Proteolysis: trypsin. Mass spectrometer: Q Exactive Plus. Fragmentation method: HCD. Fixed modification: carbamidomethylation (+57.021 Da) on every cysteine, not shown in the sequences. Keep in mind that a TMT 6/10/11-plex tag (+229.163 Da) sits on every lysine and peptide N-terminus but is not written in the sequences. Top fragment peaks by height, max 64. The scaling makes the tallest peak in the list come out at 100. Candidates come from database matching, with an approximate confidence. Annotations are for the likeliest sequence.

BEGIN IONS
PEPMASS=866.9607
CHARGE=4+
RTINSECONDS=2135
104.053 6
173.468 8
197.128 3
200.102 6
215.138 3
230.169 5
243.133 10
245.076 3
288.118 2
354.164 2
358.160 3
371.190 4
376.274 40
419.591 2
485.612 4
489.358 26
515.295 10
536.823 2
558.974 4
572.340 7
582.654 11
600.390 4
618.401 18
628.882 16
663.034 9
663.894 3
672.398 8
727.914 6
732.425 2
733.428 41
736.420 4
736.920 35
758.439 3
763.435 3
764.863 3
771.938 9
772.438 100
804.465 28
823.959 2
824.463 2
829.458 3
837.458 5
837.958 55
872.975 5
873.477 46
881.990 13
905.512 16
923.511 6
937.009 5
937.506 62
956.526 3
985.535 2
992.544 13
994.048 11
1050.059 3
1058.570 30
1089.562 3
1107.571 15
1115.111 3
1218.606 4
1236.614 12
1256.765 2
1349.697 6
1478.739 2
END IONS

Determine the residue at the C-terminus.
It is lysine (K).

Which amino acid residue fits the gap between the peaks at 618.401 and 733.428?
The gap comes to 115.027. The residue that fits is aspartate (D), residue mass 115.027.

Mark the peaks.
y1 376.274; y2 489.358; y3 618.401; y4 733.428; y5 804.465; y6 905.512; y7 992.544; y8 1107.571; y9 1236.614; y10 1349.697; y11 1478.739; b5++ 536.823; b6++ 572.340; b7 1256.765; b7++ 628.882; b8++ 672.398; b9++ 736.920; b10++ 772.438; b11++ 837.958; b12++ 873.477; b13++ 937.506; b14++ 994.048; b15++ 1058.570; b16++ 1115.111; y3-H2O 600.390; y8-H2O 1089.562; y9-H2O 1218.606; b9-H2O++ 727.914; b10-H2O++ 763.435; b14-NH3++ 985.535; b15-NH3++ 1050.059; internal-QA 200.102; internal-IE-CO 215.138; internal-IE 243.133; internal-ED 245.076; internal-SEA 288.118; internal-IED 358.160; internal-IEQ 371.190; immonium M 104.053; whole tag 230.169

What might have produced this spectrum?
DKIEQALSEAMAQLEIEDSTADELK
Chance of being right: 0.99

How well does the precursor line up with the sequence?
m/z calculated: 866.9626. Resulting error: -2.2 ppm.